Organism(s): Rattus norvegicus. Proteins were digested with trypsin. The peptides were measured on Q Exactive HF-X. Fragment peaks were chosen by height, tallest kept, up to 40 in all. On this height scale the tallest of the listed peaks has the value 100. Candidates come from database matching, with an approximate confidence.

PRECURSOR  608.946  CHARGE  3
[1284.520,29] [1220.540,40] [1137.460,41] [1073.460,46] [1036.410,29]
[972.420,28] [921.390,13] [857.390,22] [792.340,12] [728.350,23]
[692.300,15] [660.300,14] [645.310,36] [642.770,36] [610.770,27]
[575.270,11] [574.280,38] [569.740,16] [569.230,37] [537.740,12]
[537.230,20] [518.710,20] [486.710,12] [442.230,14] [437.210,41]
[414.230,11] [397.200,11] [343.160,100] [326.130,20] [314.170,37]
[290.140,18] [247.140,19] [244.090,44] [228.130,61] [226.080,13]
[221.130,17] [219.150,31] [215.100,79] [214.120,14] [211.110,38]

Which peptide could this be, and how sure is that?
VQDVVFTDEM[Oxidation]AHFDR
Confidence: firm
Close rivals: none in contention

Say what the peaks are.
343.160 -> b3+, 215.100 -> internal DV, 228.130 -> b2+, 1073.460 -> y9-CH4SO+, 244.090 -> internal QD, 437.210 -> y3+, 1137.460 -> y9+, 211.110 -> b2-NH3+, 574.280 -> y4+, 314.170 -> internal DVV, 569.230 -> y9++, 645.310 -> y5+, 642.770 -> y10++, 1284.520 -> y10+, 1036.410 -> y8+, 972.420 -> y8-CH4SO+, 610.770 -> y10-CH4SO++, 728.350 -> y6-CH4SO+, 857.390 -> y7-CH4SO+, 326.130 -> b3-NH3+, 537.230 -> y9-CH4SO++, 518.710 -> y8++, 692.300 -> y11++, 442.230 -> b4+, 660.300 -> y11-CH4SO++, 921.390 -> y7+, 792.340 -> y6+, 486.710 -> y8-CH4SO++, 414.230 -> a4+

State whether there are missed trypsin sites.
There are none.

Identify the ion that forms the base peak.
The peak at m/z 343.160 comes from b3+, that is, the first 3 residues (VQD), charge 1+.

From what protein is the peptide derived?
Catalase (Cat, P04762), residues 52 to 66 (shared; other genes: 1).

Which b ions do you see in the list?
b2, b3 and b4.